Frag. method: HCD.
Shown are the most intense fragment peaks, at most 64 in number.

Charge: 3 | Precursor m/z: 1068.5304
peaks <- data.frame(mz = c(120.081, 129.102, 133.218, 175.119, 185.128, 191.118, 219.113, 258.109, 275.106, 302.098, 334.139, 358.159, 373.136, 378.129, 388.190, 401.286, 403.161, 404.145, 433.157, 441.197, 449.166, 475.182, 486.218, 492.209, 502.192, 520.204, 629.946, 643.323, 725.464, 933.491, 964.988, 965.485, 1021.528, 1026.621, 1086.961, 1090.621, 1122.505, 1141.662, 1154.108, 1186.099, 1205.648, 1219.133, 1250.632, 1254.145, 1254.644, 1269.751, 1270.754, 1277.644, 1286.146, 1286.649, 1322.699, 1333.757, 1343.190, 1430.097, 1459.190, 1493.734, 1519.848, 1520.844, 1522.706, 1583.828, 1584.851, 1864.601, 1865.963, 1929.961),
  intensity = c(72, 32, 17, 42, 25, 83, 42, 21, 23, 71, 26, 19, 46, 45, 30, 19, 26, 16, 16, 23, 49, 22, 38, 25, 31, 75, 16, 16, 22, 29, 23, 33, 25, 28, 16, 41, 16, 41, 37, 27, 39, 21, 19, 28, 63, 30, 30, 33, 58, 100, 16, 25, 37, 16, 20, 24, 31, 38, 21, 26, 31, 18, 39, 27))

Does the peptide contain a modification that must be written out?
Yes. Mods: oxidation on M24.

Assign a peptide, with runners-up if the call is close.
* AFDDAIAELDTLSEESYKDSTLIM[Oxidation]QLLR, probability 0.99

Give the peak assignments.
1286.65 [y22++ M+1], 191.12 [a2], 520.20 [b5], 120.08 [F immonium], 302.10 [internal DDA], 1254.64 [y22-CH4SO++ M+1], 1286.15 [y22++], 449.17 [b4], 378.13 [internal FDD], 175.12 [y1], 219.11 [b2], 1090.62 [y9], 1141.66 [y10-CH4SO], 1205.65 [y10], 1520.84 [y13-CH4SO M+1], 1154.11 [y20-CH4SO++], 1277.64 [y22-NH3++], 965.49 [y16++ M+1], 502.19 [b5-H2O], 1519.85 [y13-CH4SO], 1270.75 [y11-CH4SO M+1], 1269.75 [y11-CH4SO], 1254.15 [y22-CH4SO++], 1186.10 [y20++], 334.14 [b3], 1583.83 [y13], 492.21 [a5], 1021.53 [y17++], 1333.76 [y11], 964.99 [y16++], 725.46 [y6-CH4SO], 358.16 [internal ELD], 1250.63 [y21++], 401.29 [y3], 433.16 [internal SEES]

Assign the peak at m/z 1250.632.
At m/z 1250.632: y21++, corresponding to the last 21 residues (ELDTLSEESYKDSTLIMQLLR), charge 2+.